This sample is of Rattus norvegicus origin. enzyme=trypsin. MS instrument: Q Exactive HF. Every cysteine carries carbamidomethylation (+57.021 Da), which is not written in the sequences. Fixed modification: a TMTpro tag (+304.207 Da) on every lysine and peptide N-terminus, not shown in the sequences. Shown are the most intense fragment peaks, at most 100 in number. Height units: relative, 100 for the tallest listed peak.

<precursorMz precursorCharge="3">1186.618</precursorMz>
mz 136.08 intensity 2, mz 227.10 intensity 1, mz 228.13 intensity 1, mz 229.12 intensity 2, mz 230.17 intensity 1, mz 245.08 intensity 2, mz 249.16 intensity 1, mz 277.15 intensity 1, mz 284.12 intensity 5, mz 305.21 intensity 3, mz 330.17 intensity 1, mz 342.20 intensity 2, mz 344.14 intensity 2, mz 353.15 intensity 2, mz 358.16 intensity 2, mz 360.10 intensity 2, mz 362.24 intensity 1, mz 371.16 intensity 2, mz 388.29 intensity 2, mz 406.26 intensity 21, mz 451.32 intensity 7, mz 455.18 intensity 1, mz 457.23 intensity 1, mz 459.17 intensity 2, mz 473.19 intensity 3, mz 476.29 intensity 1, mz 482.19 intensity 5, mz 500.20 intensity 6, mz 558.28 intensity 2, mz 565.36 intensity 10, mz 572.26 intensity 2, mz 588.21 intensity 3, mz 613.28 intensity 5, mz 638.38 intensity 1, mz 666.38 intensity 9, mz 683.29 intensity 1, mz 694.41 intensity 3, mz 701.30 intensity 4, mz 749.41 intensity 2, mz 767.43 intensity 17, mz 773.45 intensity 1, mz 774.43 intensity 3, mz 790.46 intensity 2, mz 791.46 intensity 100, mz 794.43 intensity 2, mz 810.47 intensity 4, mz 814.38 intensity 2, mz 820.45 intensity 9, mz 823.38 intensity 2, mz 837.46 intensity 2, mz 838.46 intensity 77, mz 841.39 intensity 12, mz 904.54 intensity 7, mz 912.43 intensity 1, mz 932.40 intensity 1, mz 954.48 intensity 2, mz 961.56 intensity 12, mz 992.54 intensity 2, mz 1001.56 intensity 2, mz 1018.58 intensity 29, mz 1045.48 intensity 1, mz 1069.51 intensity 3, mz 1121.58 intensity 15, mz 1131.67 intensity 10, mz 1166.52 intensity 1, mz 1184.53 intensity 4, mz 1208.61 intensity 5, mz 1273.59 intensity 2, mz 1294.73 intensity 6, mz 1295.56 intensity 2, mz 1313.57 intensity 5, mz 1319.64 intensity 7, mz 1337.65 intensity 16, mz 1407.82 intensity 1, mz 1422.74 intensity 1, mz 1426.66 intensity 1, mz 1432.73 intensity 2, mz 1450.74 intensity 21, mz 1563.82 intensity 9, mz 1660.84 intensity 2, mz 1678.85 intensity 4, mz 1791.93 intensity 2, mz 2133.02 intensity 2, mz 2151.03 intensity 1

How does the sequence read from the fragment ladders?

The 3+ precursor ion, m/z 1186.618, has neutral mass 3556.832 Da.

y series | from C-terminus | start H2O + H+ (19.018):
y1 451.32: +432.30 = K(+304.21)
y2 565.36: +114.04 = N
y3 694.41: +129.05 = E
y4 791.46: +97.05 = P
y5 904.54: +113.08 = L/I
y6 961.56: +57.02 = G
y7 1018.58: +57.02 = G
y8 1131.67: +113.09 = L/I
y9 1294.73: +163.06 = Y
y10 1407.82: +113.09 = L/I
Remainder from the last y ion to MH+: 2150.02 = an open gap

b ladder, starting at 1.007 for a proton, read from the N-terminus:
b1 406.26: +405.25 = T with the terminal +304.21
b3 666.38: +260.12 = perhaps L/I + M(+15.99), or P + Y (order unknown)
b4 767.43: +101.05 = T
b5 838.46: +71.03 = A
b7 992.54: +154.08 = perhaps G + P (order unknown)
b8 1121.58: +129.04 = E
b9 1208.61: +87.03 = S
b10 1337.65: +129.04 = E
b11 1450.74: +113.09 = L/I
b12 1563.82: +113.08 = L/I
b13 1678.85: +115.03 = D
b14 1791.93: +113.08 = L/I
b? 2151.03: +359.10 = an open gap

The steps fix T[260.12]TA[154.08]ESELLDL[359.10]LYLGGLPENK, where a mass stands for residues that they leave open. Any L could be I.

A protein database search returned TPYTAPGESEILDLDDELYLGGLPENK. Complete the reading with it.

260.12 Da is PY, whose residues add up to 260.116.
154.08 Da is PG, whose residues add up to 154.074.
359.10 Da is DDE, whose residues add up to 359.096.
Total: 3556.832 Da calculated, 3556.832 Da from the precursor.

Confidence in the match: 99%
Peak assignments: Imm-Y 136.08 | internal-PE 227.10 | internal-LGG 228.13 | internal-LD 229.12 | internal-DE 245.08 | internal-LY-CO 249.16 | internal-LY 277.15 | internal-PGE 284.12 | intact tag 305.21 | internal-SEI 330.17 | internal-ILD 342.20 | internal-DLD 344.14 | internal-DEL 358.16 | internal-DDE 360.10 | internal-PGES 371.16 | b1 406.26 | y1 451.32 | internal-LDLD 457.23 | internal-DLDD 459.17 | internal-LDDE 473.19 | internal-PGESE 500.20 | y2 565.36 | internal-PGESEI 613.28 | a3 638.38 | b3 666.38 | y3 694.41 | b4-H2O 749.41 | b4 767.43 | y4-H2O 773.45 | y4-NH3 774.43 | y4 791.46 | a5 810.47 | b5-H2O 820.45 | b5 838.46 | y5 904.54 | y6 961.56 | b7 992.54 | y7-NH3 1001.56 | y7 1018.58 | b8 1121.58 | y8 1131.67 | b9 1208.61 | y9 1294.73 | b10-H2O 1319.64 | b10 1337.65 | y10 1407.82 | a11 1422.74 | b11-H2O 1432.73 | b11 1450.74 | b12 1563.82 | b13-H2O 1660.84 | b13 1678.85 | b14 1791.93 | b17-H2O 2133.02 | b17 2151.03